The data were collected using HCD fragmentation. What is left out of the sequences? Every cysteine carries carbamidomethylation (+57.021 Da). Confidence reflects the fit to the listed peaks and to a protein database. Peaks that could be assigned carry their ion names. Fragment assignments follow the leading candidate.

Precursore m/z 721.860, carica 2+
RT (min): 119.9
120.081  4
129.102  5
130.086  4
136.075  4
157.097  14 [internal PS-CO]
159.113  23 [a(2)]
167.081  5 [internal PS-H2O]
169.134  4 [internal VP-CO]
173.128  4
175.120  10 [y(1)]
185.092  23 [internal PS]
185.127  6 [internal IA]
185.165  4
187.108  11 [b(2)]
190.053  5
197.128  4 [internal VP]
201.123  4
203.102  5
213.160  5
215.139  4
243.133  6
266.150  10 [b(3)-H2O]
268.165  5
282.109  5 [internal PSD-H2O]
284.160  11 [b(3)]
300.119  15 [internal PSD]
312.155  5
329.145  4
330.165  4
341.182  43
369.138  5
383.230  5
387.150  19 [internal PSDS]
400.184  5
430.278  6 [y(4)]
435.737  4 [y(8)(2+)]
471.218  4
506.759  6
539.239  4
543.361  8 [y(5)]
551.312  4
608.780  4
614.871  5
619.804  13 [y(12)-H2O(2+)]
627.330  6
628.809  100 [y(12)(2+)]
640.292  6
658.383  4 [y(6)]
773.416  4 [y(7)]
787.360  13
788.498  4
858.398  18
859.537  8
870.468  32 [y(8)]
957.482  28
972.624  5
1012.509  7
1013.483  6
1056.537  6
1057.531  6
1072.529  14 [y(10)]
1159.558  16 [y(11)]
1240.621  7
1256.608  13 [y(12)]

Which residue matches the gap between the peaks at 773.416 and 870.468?
The residue mass of proline (P) is 97.053, which matches the gap of 97.052.

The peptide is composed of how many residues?
The peptide has 14 residues.

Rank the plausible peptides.
SVPSDSPDDIAALR 99%

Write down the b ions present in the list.
b2 and b3.

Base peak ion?
The peak at m/z 628.809 belongs to y(12)(2+), i.e. the last 12 residues (PSDSPDDIAALR), charge 2+.

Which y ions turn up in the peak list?
y1, y4, y5, y6, y7, y8, y10, y11 and y12.

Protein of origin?
Leucine--tRNA ligase, cytoplasmic (LARS1, Q9P2J5), residues 391 to 404.